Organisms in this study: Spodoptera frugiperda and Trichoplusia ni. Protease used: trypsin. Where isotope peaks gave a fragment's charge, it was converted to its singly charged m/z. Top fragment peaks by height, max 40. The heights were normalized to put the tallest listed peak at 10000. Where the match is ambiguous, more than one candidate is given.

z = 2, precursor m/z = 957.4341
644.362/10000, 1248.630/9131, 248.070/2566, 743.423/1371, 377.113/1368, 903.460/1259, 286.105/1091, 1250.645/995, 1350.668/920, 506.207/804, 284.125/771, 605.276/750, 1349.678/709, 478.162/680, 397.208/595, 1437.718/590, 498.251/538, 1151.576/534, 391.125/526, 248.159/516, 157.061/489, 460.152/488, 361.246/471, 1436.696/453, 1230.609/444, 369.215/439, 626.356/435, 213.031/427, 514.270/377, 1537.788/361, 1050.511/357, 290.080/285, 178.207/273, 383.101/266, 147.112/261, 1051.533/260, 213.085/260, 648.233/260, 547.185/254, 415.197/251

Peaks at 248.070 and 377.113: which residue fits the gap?
The peaks are 129.043 apart, matching glutamate (E) with residue mass 129.043.

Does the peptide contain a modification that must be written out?
Yes, this peptide carries carbamidomethylation on C2 and carbamidomethylation on C10.

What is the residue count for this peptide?
17 residues long.

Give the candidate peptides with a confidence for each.
SC[Carbamidomethyl]ETSTPTFC[Carbamidomethyl]VPADLTK (99%)

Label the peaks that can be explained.
y1+ at 147.112, b2+ at 248.070, y2+ at 248.159, internal PAD at 284.125, internal C[Carbamidomethyl]E at 290.080, y3+ at 361.246, b3+ at 377.113, internal PADL at 397.208, b4-H2O+ at 460.152, b4+ at 478.162, internal PTFC[Carbamidomethyl] at 506.207, b5-H2O+ at 547.185, internal PTFC[Carbamidomethyl]V at 605.276, y6-H2O+ at 626.356, y6+ at 644.362, b6-H2O+ at 648.233, y7+ at 743.423, y8+ at 903.460, y9+ at 1050.511, y10+ at 1151.576, y11-H2O+ at 1230.609, y11+ at 1248.630, y12+ at 1349.678, y13+ at 1436.696

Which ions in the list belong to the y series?
y1, y2, y3, y6, y7, y8, y9, y10, y11, y12 and y13.

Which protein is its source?
Uncharacterized protein LOC113505792 (LOC113505792, A0A7E5WVU8, Trichoplusia ni), residues 48 to 64.

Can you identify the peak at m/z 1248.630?
The ion y11+ accounts for m/z 1248.630: the last 11 residues (PTFCVPADLTK), charge 1+.

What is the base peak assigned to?
The annotation at m/z 644.362 is y6+, which stands for the last 6 residues (PADLTK), charge 1+.